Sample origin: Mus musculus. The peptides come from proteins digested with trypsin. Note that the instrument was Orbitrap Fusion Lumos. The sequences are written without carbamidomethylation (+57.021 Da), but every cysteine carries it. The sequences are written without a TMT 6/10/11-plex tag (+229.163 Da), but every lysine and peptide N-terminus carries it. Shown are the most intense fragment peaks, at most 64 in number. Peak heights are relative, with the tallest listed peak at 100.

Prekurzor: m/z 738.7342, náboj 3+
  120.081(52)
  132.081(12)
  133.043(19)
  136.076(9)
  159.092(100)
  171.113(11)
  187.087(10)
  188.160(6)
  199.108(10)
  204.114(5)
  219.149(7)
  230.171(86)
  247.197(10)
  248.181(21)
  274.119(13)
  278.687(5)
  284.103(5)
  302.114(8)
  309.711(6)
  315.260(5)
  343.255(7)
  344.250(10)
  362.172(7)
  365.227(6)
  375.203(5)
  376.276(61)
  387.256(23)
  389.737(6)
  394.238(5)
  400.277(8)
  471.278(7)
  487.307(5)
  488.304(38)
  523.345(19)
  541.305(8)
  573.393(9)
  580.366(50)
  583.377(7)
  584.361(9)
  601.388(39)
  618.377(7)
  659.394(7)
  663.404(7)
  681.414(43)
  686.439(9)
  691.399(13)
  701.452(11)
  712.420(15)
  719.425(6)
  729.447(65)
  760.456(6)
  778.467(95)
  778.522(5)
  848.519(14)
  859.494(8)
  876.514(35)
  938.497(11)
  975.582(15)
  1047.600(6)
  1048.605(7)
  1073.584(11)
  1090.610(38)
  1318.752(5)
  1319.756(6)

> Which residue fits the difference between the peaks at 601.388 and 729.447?
For a gap of 128.059, the match is glutamine (Q), with residue mass 128.059.

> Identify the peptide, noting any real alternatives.
1. R(+0.98)TIQFVDWCPTGFK	90%

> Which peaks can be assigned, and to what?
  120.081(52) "imm(F)"
  132.081(12) "?"
  133.043(19) "imm(C(cam))"
  136.076(9) "?"
  159.092(100) "imm(W)"
  171.113(11) "int PT-CO"
  187.087(10) "?"
  188.160(6) "?"
  199.108(10) "int PT"
  204.114(5) "?"
  219.149(7) "?"
  230.171(86) "intact tag"
  247.197(10) "?"
  248.181(21) "?"
  274.119(13) "int DW-CO"
  278.687(5) "?"
  284.103(5) "?"
  302.114(8) "int DW"
  309.711(6) "?"
  315.260(5) "?"
  343.255(7) "?"
  344.250(10) "?"
  362.172(7) "int FVD"
  365.227(6) "b4++"
  375.203(5) "int QFV"
  376.276(61) "y1"
  387.256(23) "b1"
  389.737(6) "y5++"
  394.238(5) "?"
  400.277(8) "?"
  471.278(7) "b2-NH3"
  487.307(5) "?"
  488.304(38) "b2"
  523.345(19) "y2"
  541.305(8) "?"
  573.393(9) "a3"
  580.366(50) "y3"
  583.377(7) "b3-H2O"
  584.361(9) "b3-NH3"
  601.388(39) "b3"
  618.377(7) "?"
  659.394(7) "?"
  663.404(7) "y4-H2O"
  681.414(43) "y4"
  686.439(9) "?"
  691.399(13) "?"
  701.452(11) "a4"
  712.420(15) "b4-NH3"
  719.425(6) "?"
  729.447(65) "b4"
  760.456(6) "y5-H2O"
  778.467(95) "y5"
  778.522(5) "?"
  848.519(14) "a5"
  859.494(8) "b5-NH3"
  876.514(35) "b5"
  938.497(11) "y6"
  975.582(15) "b6"
  1047.600(6) "?"
  1048.605(7) "?"
  1073.584(11) "b7-NH3"
  1090.610(38) "b7"
  1318.752(5) "?"
  1319.756(6) "?"

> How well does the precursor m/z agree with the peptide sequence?
The m/z should be 738.7309 in theory, so the error is +4.5 ppm.